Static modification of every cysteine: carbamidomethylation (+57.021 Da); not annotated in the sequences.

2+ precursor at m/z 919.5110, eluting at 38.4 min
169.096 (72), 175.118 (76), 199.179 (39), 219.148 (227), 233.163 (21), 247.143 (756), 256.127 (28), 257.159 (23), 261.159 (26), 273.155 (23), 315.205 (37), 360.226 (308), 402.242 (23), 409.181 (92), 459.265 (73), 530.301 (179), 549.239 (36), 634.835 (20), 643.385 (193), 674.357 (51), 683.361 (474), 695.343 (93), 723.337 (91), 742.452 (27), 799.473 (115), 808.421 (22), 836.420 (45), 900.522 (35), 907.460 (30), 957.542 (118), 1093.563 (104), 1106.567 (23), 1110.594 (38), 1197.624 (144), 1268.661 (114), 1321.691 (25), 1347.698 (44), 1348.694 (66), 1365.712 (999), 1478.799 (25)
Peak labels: y15 1365.712, b2 247.143, y15(2+) 683.361, b3 360.226, a2 219.148, y7 643.385, y6 530.301, y13 1197.624, y11 957.542, y9 799.473, y14 1268.661, y12-NH3 1093.563, internal PASH(ox) 409.181, y1 175.118, y5 459.265, internal PA 169.096, y15-NH3 1348.694, y15-H2O(2+) 674.357, y15-H2O 1347.698, y12 1110.594, y10 900.522, internal PAS 256.127, y8 742.452, internal FL 261.159, y16 1478.799, y2-NH3 257.159, y4 402.242, internal FL-CO 233.163, y14(2+) 634.835
Leading candidate: VFLIPASH(ox)GTGVIAGGAVR (prob. 0.90)
Elemental formula: C83H136N24O23 | Monoisotopic mass: 1837.0210 Da | Matched intensity: 91% | Bonds covered: 15 of 18 | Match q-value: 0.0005 | Source protein: Small ribosomal subunit protein uS5 (rpsE, A5FN04) | Protein positions: 100-118 | Neutral mass: 1837.007 Da | Residues the ladder does not order: V1-F2, G16-V18

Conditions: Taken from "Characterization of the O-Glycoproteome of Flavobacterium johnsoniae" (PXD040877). The sample analysed here came from Flavobacterium johnsoniae UW101. The sample: strain: UW101; material: soluble fraction; extract: SDS-PAGE gel bands, trypsin digest. The peptides result from digestion with trypsin. For these measurements the instrument was Orbitrap Fusion Lumos.